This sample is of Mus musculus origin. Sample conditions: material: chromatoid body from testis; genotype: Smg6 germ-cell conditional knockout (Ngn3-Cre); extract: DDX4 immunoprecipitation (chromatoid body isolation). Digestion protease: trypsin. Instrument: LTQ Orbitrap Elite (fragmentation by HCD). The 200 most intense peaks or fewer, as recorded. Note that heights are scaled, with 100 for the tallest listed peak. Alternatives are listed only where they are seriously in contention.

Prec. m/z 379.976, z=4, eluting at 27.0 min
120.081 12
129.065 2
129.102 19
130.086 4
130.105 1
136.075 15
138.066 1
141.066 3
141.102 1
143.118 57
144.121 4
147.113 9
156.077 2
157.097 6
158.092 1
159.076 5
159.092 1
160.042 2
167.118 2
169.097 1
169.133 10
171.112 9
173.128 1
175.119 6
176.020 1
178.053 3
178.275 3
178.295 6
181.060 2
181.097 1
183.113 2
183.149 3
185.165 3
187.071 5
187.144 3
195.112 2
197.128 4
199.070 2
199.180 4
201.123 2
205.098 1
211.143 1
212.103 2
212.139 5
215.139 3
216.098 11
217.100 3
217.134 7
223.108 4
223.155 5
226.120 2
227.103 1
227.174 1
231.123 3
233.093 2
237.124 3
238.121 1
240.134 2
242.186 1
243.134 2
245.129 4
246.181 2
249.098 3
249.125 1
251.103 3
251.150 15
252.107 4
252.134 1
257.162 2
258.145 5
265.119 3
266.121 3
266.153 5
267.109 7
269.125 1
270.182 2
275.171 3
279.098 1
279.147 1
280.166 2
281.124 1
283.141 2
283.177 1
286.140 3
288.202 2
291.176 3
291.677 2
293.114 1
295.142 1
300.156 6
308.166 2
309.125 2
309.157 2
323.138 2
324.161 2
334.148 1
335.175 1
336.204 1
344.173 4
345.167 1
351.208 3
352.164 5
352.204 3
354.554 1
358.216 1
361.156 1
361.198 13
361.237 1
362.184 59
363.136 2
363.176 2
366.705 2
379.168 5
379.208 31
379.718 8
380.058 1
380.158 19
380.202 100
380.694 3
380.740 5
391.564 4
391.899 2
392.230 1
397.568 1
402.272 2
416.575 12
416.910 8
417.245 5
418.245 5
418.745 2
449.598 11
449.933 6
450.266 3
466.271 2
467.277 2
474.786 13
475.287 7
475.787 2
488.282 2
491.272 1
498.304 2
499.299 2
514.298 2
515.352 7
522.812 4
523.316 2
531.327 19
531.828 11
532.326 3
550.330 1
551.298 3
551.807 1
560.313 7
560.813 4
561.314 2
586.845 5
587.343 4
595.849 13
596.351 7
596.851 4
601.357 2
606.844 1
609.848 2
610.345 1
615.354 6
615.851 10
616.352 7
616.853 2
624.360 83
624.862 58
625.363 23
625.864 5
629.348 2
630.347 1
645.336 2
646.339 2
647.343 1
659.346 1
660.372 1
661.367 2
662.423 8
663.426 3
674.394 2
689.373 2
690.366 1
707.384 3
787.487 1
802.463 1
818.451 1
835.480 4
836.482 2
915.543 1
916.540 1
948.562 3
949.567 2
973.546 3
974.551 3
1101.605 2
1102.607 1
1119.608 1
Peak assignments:
y10 2+: 624.360
y10 2+ 13C: 624.862
a2: 143.118
y10 2+ 13C2: 625.363
y1-H2O: 129.102
y8 2+: 531.327
y9 2+: 595.849
y7 2+: 474.786
y10 3+: 416.575
imm(F): 120.081
y8 2+ 13C: 531.828
y11 3+: 449.598
y10-NH3 2+: 615.851
y1: 147.113
b2: 171.112
y10 3+ 13C: 416.910
y9 2+ 13C: 596.351
y7 2+ 13C: 475.287
y10-NH3 2+ 13C: 616.352
y10-H2O 2+: 615.354
int(VG): 157.097
y11 3+ 13C: 449.933
int(GEI): 300.156
int(GE-CO): 159.076
int(GE): 187.071
y2-NH3: 258.145
y10 3+ 13C2: 417.245
y10 2+ 13C3: 625.864
y9-H2O 2+: 586.845
int(II-CO): 199.180
y1-NH3: 130.086
y6: 835.480
a2 13C: 144.121
y9-H2O 2+ 13C: 587.343
y8-NH3 2+: 522.812
y9 2+ 13C2: 596.851
y7: 948.562
y11 3+ 13C2: 450.266
y5: 707.384
y2: 275.171
int(EI-CO): 215.139
y8 2+ 13C2: 532.326
int(VGE): 286.140
int(KRFE): 561.314
y2-H2O: 257.162
y10-NH3 2+ 13C2: 616.853
y6 13C: 836.482
y7-NH3 2+: 466.271
int(EI): 243.134
b3: 270.182
y7 13C: 949.567
y8-NH3 2+ 13C: 523.316
y5-H2O: 689.373
y7 2+ 13C2: 475.787
a3: 242.186
int(II): 227.174
y6-NH3: 818.451
y1-H2O 13C: 130.105
y8 3+: 354.554
y9 3+: 397.568
Proposed peptides:
1. GLVGEIIKRFEQK (99%)
Elemental formula: C69H117N19O19
Calculated monoisotopic mass: 1515.8773 Da
Matched intensity: 47%
Residues the ladder does not order: G1-L2, R9-E11